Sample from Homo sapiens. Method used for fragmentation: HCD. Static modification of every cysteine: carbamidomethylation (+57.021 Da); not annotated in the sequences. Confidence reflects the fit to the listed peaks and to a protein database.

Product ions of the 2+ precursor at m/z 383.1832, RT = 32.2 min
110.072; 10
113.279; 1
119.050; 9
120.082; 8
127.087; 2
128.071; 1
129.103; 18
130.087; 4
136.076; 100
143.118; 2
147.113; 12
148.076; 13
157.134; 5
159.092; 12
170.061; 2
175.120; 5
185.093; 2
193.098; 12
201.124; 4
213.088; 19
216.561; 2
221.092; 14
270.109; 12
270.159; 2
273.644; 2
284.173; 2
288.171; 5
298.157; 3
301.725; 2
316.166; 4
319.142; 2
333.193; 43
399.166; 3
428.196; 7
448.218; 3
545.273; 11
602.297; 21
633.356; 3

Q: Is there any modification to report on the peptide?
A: No modification to report.

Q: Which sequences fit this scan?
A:
#1 YGPDWK | 98%

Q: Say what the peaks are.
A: y1-H2O at 129.103, y1-NH3 at 130.087, imm. Y at 136.076, y1 at 147.113, imm. W at 159.092, int PD-CO at 185.093, a2 at 193.098, int PD at 213.088, b2 at 221.092, int GPD at 270.109, y2-NH3 at 316.166, y2 at 333.193, int PDW at 399.166, y3 at 448.218, y4 at 545.273, y5 at 602.297

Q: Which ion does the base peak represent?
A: m/z 136.076 is identified as imm. Y, representing the immonium ion of tyrosine.

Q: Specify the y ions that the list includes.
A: y1, y2, y3, y4 and y5.